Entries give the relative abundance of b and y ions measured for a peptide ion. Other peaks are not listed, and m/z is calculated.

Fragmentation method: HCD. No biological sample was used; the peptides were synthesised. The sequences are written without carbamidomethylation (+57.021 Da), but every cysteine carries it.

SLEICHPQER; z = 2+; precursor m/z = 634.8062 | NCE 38
175.119	100 "y1"
529.273	50 "y4"
201.123	34 "b2"
826.362	26 "y6"
330.166	20 "b3"
666.332	19 "y5"
939.447	15 "y7"
1068.489	11 "y8"
413.685	5 "y6(2+)"
470.227	3 "y7(2+)"
432.220	3 "y3"
304.162	2 "y2"
443.250	2 "b4"

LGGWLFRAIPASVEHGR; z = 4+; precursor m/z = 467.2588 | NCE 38
852.432	100 "y8"
369.199	89 "y3"
684.342	84 "y6"
498.242	68 "y4"
755.379	54 "y7"
901.504	33 "b8"
597.310	31 "y5"
726.907	30 "y13(2+)"
175.119	27 "y1"
232.140	25 "y2"
670.365	24 "y12(2+)"
171.113	18 "b2"
185.103	17 "y3(2+)"
426.720	15 "y8(2+)"
414.214	8 "b4"
342.675	7 "y6(2+)"
228.134	5 "b3"
965.516	5 "y9"
1014.588	4 "b9"
1036.553	4 "y10"
378.193	2 "y7(2+)"
830.467	2 "b7"
596.831	2 "y11(2+)"
451.256	2 "b8(2+)"
249.625	2 "y4(2+)"
819.947	2 "y14(2+)"

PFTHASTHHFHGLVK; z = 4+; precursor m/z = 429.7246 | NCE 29
540.279	100 "y14(3+)"
491.257	69 "y13(3+)"
147.113	64 "y1"
453.211	62 "b12(3+)"
679.313	62 "b12(2+)"
617.328	60 "y11(2+)"
457.574	57 "y12(3+)"
419.240	56 "y7(2+)"
581.809	51 "y10(2+)"
242.121	43 "b4(2+)"
553.346	36 "y5"
416.287	36 "y4"
700.414	30 "y6"
483.235	27 "b4"
246.181	25 "y2"
434.204	24 "b11(3+)"
508.738	21 "b9(2+)"
487.770	21 "y8(2+)"
735.855	21 "b13(2+)"
490.906	20 "b13(3+)"
685.857	19 "y12(2+)"
440.209	18 "b8(2+)"
277.176	17 "y5(2+)"
411.888	17 "y11(3+)"
538.293	17 "y9(2+)"
350.711	16 "y6(2+)"
277.640	16 "b5(2+)"
837.473	14 "y7"
245.128	14 "b2"
879.411	12 "b8"
346.176	10 "b3"
339.495	9 "b9(3+)"
321.156	9 "b6(2+)"
742.352	8 "b7"
523.929	7 "b14(3+)"
554.272	6 "b5"
388.518	6 "b10(3+)"
388.209	6 "y10(3+)"
359.265	5 "y3"
650.802	5 "b11(2+)"
641.304	4 "b6"
359.198	4 "y9(3+)"
325.515	3 "y8(3+)"

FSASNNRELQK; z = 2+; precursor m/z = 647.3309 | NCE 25
1147.549	100 "b10"
530.281	95 "y9(2+)"
1019.490	93 "b9"
574.278	68 "b10(2+)"
147.113	66 "y1"
573.797	65 "y10(2+)"
275.171	39 "y2"
1059.554	32 "y9"
388.255	32 "y3"
906.406	31 "b8"
235.108	28 "b2"
988.517	27 "y8"
494.762	24 "y8(2+)"
901.485	20 "y7"
787.442	15 "y6"
777.364	8 "b7"
510.249	8 "b9(2+)"
517.298	5 "y4"
673.399	5 "y5"

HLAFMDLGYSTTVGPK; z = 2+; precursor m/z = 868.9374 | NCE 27
251.150	100 "b2"
1486.725	97 "y14"
1415.688	33 "y13"
909.468	32 "y9"
1268.619	32 "y12"
1137.579	29 "y11"
1022.552	26 "y10"
322.187	26 "b3"
301.187	19 "y3"
469.256	18 "b4"
715.323	17 "b6"
828.407	15 "b7"
1599.809	12 "y15"
600.296	10 "b5"
689.383	9 "y7"
852.446	8 "y8"
244.166	7 "y2"
501.303	7 "y5"
1048.492	7 "b9"
800.408	6 "y15(2+)"
400.255	6 "y4"
1436.688	5 "b13"

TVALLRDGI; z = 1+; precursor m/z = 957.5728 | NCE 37
272.160	100 "b3"
201.123	41 "b2"
769.457	22 "b7"
385.245	20 "b4"
654.430	11 "b6"
460.251	8 "y4"

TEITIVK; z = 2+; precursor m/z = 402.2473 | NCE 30
573.397	100 "y5"
231.098	68 "b2"
246.181	60 "y2"
460.313	47 "y4"
147.113	38 "y1"
702.440	32 "y6"
359.265	19 "y3"
344.182	10 "b3"
445.229	3 "b4"
558.313	1 "b5"
230.660	1 "y4(2+)"

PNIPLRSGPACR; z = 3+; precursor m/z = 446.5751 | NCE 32
507.269	100 "y9(2+)"
620.833	71 "y11(2+)"
212.103	39 "b2"
563.811	31 "y10(2+)"
458.743	8 "y8(2+)"
647.293	6 "y6"
175.119	5 "y1"
325.187	4 "b3"
402.201	3 "y7(2+)"
503.239	3 "y4"
560.261	2 "y5"
252.123	1 "y4(2+)"
406.187	1 "y3"
335.150	1 "y2"

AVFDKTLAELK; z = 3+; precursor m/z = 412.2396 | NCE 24
532.803	100 "y9(2+)"
171.113	11 "b2"
674.408	8 "y6"
582.337	8 "y10(2+)"
260.197	8 "y2"
459.269	8 "y8(2+)"
401.755	6 "y7(2+)"
460.277	5 "y4"
802.503	4 "y7"
573.361	4 "y5"
147.113	3 "y1"
917.530	3 "y8"
389.239	1 "y3"
662.351	1 "b6"
561.303	1 "b5"
318.181	1 "b3"
230.642	1 "y4(2+)"
775.435	1 "b7"
433.208	1 "b4"
287.184	1 "y5(2+)"

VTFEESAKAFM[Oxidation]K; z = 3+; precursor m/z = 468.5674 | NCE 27
602.289	100 "y10(2+)"
652.813	76 "y11(2+)"
201.123	19 "b2"
528.755	18 "y9(2+)"
927.460	10 "y8"
464.234	9 "y8(2+)"
798.418	8 "y7"
1056.503	7 "y9"
512.254	5 "y4"
640.349	4 "y5"
147.113	4 "y1"
711.386	4 "y6"
441.217	3 "y3"
294.148	3 "y2"
399.713	2 "y7(2+)"
764.346	1 "b7"

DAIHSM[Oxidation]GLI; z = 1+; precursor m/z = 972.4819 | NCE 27
841.387	100 "b8"
673.334	98 "y6"
437.214	91 "b4"
524.246	80 "b5"
728.303	47 "b7"
671.282	31 "b6"
786.418	15 "y7"
536.275	14 "y5"
857.455	8 "y8"